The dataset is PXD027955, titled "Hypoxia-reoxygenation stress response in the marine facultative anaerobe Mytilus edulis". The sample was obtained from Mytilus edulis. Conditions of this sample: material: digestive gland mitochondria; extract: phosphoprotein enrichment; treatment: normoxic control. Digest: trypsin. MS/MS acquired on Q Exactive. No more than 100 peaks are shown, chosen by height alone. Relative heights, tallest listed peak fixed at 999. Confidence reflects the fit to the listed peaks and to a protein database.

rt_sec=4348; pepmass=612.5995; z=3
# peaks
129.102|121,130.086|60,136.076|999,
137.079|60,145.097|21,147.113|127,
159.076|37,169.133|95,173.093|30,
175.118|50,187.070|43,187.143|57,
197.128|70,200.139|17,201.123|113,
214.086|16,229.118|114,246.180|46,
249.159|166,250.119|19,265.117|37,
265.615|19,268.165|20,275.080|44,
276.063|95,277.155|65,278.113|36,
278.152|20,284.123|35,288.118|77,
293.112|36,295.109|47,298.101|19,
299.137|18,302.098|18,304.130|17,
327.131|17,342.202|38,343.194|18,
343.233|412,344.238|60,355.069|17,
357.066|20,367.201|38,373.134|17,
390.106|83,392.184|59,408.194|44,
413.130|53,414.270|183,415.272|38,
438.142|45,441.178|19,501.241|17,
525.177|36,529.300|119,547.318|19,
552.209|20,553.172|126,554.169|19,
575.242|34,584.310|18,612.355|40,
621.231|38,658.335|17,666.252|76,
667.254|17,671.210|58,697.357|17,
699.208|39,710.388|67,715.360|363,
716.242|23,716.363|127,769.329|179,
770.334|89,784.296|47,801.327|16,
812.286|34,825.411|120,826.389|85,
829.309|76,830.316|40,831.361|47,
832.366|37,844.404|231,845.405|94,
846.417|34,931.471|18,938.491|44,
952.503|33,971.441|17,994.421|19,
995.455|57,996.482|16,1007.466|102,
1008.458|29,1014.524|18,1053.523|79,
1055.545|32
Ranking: {"YIDC[Carbamidomethyl]NYYEGEDAPVK": 0.99}
PTMs: carbamidomethylation on C4
Chemical formula: C81H114N18O29S
Calculated mass: 1834.7720 Da
Precursor mass error: +2.6 ppm
Explained intensity: 72%
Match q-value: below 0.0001
Source protein: NADH dehydrogenase [ubiquinone] 1 beta subcomplex subunit 10 (MEDL_31146, A0A8S3SAQ3)
Protein positions: 91-105
Species: Mytilus edulis
Interpreted peaks:
* 129.102 = y1-H2O+
* 130.086 = y1-NH3+
* 136.076 = immonium Y
* 137.079 = immonium Y isotope
* 147.113 = y1+
* 159.076 = EG-CO internal
* 169.133 = PV-CO internal
* 187.070 = EG internal
* 197.128 = PV internal
* 201.123 = ID-CO internal
* 229.118 = ID internal
* 246.180 = y2+
* 249.159 = a2+
* 250.119 = NY-CO internal
* 265.117 = YE-CO internal
* 268.165 = APV internal
* 275.080 = C[Carbamidomethyl]N internal
* 276.063 = DC[Carbamidomethyl] internal
* 277.155 = b2+
* 278.113 = NY internal
* 284.123 = DAP internal
* 293.112 = YE internal
* 299.137 = YY-CO internal
* 302.098 = GED internal
* 327.131 = YY internal
* 343.233 = y3+
* 344.238 = y3+ isotope
* 373.134 = GEDA internal
* 390.106 = DC[Carbamidomethyl]N internal
* 392.184 = b3+
* 414.270 = y4+
* 415.272 = y4+ isotope
* 438.142 = C[Carbamidomethyl]NY internal
* 441.178 = NYY internal
* 529.300 = y5+
* 552.209 = b4+
* 553.172 = DC[Carbamidomethyl]NY internal
* 658.335 = y6+
* 666.252 = b5+
* 667.254 = b5+ isotope
* 697.357 = y7-H2O+
* 715.360 = y7+
* 716.363 = y7+ isotope
* 801.327 = a6+
* 812.286 = b6-NH3+
* 826.389 = y8-H2O+
* 829.309 = b6+
* 830.316 = b6+ isotope
* 844.404 = y8+
* 845.405 = y8+ isotope
* 1007.466 = y9+